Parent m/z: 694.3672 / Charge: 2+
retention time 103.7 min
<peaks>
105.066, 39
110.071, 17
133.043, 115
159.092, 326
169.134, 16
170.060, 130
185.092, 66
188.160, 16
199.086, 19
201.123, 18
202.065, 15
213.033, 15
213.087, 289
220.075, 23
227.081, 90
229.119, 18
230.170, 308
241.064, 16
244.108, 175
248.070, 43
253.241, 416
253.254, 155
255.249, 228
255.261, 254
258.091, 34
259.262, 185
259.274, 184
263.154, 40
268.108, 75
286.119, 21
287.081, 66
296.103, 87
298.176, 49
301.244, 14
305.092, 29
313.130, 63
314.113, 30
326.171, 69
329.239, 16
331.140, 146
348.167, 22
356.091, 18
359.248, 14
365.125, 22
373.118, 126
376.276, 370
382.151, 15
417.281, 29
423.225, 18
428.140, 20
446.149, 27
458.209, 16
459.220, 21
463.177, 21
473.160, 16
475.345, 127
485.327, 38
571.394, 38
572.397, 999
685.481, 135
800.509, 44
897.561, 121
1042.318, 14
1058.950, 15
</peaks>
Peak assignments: 376.276 (y1+ +K(+229.16)); 475.345 (y2+ +V); 572.397 (y3+ +P); 685.481 (y4+ +I); 800.509 (y5+ +D); 897.561 (y6+ +P); 244.108 (b2+ +WG); 331.140 (b3+ +S); 359.248 (y1-NH3+); 313.130 (b3-H2O+); 473.160 (b4-H2O+); 185.092 (internal-PD-CO); 201.123 (internal-DI-CO); 213.087 (internal-PD); 220.075 (internal-SC(+57.02)-CO); 229.119 (internal-DI); 248.070 (internal-SC(+57.02)); 258.091 (internal-C(+57.02)P); 287.081 (internal-GSC(+57.02)-H2O); 305.092 (internal-GSC(+57.02)); 326.171 (internal-PDI); 373.118 (internal-C(+57.02)PD); 423.225 (internal-PDIP); 133.043 (Imm-C(cam)); 159.092 (Imm-W); 230.170 (tag ion)
Likeliest peptide: WGSC(+57.02)PDIPVK(+229.16)
Certainty: almost certain, 99%
Also possible: none found
Chemical formula: C60[13C]4H99N14[15N]O17S
Calculated monoisotopic mass: 1386.7169 Da
Precursor mass error: +2.1 ppm
Share of listed intensity explained: 61%
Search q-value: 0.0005
Residues whose order the peaks leave open: W1-G2

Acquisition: organism=Mytilus galloprovincialis. Recorded for this sample: material: oocytes; multiplexed conditions: seawater control, DMSO 1.5 M, ethylene glycol 1.5 M, each cryoprotectant with flash freezing or monitored slow freezing; fraction: 4. Digested with trypsin. Analysis was carried out on LTQ Orbitrap Elite.